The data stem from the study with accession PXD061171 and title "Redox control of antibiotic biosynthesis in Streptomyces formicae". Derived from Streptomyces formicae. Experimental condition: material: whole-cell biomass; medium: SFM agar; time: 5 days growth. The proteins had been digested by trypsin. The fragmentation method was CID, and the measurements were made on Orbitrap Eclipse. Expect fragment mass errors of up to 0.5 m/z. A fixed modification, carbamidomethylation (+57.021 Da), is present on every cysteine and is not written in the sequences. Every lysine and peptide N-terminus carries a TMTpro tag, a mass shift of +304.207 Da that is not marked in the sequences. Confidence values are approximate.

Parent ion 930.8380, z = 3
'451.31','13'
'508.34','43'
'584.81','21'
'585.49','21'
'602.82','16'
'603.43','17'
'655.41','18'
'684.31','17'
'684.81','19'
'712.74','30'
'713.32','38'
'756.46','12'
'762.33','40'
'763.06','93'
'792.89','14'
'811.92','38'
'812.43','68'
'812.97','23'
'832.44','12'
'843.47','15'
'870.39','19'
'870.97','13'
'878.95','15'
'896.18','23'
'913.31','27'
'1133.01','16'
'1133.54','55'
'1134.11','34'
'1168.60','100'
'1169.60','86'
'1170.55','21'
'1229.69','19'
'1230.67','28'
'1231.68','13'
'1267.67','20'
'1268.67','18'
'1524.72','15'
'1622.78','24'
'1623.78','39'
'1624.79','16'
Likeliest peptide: WSEAGAQGLYGVVPDLSTFGK, probability 0.99
Modifications: only the fixed ones
Chemical formula: C116[13C]14H198N26[15N]4O37
Calculated mass: 2789.4885 Da
Precursor error: +1.3 ppm
Bond coverage: 11 of 20
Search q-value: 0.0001
From protein: Glutamate-1-semialdehyde aminotransferase (KY5_0147c, A0A291Q0Z0)
Position in protein: 250-270
Stretches of unproven order: W1-Q7, G8-L9, P14-L16
Fragment assignments:
mz,ion
1168.60,y8
1169.60,y8 13C
508.34,y2
762.33,b12²⁺
811.92,b13²⁺
713.32,b11²⁺
1622.78,b13
584.81,y8²⁺
1267.67,y9
870.39,y14-NH3²⁺ or y14-H2O²⁺
684.81,b10²⁺
1268.67,y9 13C
655.41,y3
602.82,b9²⁺
1133.01,b19-H2O²⁺
843.47,y5
878.95,y14²⁺
451.31,y1
756.46,y4